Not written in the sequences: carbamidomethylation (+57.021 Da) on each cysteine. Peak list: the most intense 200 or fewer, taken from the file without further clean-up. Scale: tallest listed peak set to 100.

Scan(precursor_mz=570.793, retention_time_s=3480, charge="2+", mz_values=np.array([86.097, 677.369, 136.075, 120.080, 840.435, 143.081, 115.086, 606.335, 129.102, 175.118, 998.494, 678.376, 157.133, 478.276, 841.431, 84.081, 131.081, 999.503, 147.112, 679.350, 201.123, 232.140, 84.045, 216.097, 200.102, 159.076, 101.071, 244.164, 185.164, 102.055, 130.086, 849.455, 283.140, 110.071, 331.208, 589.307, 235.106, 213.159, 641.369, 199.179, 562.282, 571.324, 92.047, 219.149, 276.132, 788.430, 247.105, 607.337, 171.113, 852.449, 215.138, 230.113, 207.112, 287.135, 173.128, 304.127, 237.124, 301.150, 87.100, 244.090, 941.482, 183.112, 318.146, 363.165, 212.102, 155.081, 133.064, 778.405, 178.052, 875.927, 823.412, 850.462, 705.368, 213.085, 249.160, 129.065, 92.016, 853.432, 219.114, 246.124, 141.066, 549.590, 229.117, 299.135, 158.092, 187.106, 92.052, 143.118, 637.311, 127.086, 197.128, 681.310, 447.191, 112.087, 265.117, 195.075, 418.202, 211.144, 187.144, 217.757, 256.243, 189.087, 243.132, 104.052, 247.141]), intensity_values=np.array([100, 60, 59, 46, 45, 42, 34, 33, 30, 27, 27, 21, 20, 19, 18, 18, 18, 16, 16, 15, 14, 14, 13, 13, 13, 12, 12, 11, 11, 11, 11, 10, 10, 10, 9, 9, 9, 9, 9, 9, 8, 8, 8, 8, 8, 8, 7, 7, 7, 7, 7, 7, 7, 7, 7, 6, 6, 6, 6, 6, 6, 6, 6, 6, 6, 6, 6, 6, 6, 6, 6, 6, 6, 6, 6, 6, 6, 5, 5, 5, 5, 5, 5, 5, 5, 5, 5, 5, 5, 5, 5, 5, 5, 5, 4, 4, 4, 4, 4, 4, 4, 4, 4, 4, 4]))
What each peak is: y(6) at 677.369; immonium Y at 136.075; immonium F at 120.080; y(7) at 840.435; b(2) at 143.081; a(2) at 115.086; y(5) at 606.335; y(1) at 175.118; y(9) at 998.494; y(6) isotope at 678.376; y(4) at 478.276; y(7) isotope at 841.431; int GT-CO at 131.081; y(9) isotope at 999.503; y(2) at 232.140; immonium Q-NH3 at 84.045; b(3) at 200.102; int GT at 159.076; immonium Q at 101.071; b(4)-H2O at 283.140; y(3) at 331.208; y(5)-NH3 at 589.307; int YA at 235.106; precursor-NH3²⁺ at 562.282; int FV-CO at 219.149; int QF at 276.132; int TY-H2O at 247.105; y(5) isotope at 607.337; int AGT at 230.113; int YA-CO at 207.112; int TY-CO at 237.124; b(4) at 301.150; y(8) at 941.482; int YAQ at 363.165; int AGT-H2O at 212.102; y(7)-NH3 at 823.412; int AG at 129.065; int GT-H2O at 141.066; y(1)-NH3 at 158.092; immonium R-NH3 at 112.087; int TY at 265.117; int FV at 247.141
Proposed peptide: AAGTYAQFVGR (almost certain)
PTMs: none
Formula: C51H77N15O15
Backbone bonds with an ion: 9 of 10

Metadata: The sample: organism: bacterioplankton community (unclassified bacteria); material: seawater, 0.2-3 µm filter fraction (free-living bacteria); setting: coastal North Sea, 1 m depth, spring phytoplankton bloom; time: sampling day 7; time of day: 9 pm (late); fraction: gel slice 19. The digesting enzyme was trypsin. Spectra were acquired by HCD fragmentation; the instrument was Q Exactive.